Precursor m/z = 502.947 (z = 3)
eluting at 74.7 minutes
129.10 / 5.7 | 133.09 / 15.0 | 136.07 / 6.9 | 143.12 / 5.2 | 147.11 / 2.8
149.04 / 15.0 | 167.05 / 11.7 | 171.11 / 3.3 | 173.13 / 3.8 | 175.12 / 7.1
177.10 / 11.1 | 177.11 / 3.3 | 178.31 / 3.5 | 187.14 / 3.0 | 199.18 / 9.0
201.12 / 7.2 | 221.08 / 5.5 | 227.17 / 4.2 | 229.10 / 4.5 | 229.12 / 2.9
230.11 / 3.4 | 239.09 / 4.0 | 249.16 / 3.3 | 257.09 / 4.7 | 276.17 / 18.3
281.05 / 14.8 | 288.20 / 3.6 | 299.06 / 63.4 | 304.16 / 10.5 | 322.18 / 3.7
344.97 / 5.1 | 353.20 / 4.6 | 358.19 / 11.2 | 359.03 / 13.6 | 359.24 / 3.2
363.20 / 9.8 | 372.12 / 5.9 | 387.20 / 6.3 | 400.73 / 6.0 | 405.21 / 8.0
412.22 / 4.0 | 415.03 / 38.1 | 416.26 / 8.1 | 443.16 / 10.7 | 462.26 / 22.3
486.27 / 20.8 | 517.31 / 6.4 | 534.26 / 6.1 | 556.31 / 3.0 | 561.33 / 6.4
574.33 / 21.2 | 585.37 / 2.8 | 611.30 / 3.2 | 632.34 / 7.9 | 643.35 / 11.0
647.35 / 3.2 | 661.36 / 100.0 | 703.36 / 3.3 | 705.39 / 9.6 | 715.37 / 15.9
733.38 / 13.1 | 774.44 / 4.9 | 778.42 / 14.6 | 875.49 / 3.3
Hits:
- (+57.02)-FVTVQTISGTGALR: 0.75
Precursor neutral mass: 1505.819 Da
Marked peaks: 661.36 y7, 574.33 y6, 486.27 b4-H2O, 276.17 a2, 715.37 b6-H2O, 733.38 b6, 177.10 a1, 643.35 y7-H2O, 304.16 b2, 705.39 a6, 416.26 y4, 405.21 b3, 632.34 b5, 201.12 internal VT, 175.12 y1, 517.31 y5, 387.20 b3-H2O, 774.44 y8, 173.13 internal VT-CO, 322.18 y7-H2O^2, 288.20 y2, 230.11 internal QT, 875.49 y9, 359.24 y3, 556.31 y6-H2O

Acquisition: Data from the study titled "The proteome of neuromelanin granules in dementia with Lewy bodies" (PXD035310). The sample comes from Homo sapiens. For digestion, trypsin was used. Data were collected with HCD fragmentation on Orbitrap Fusion Lumos.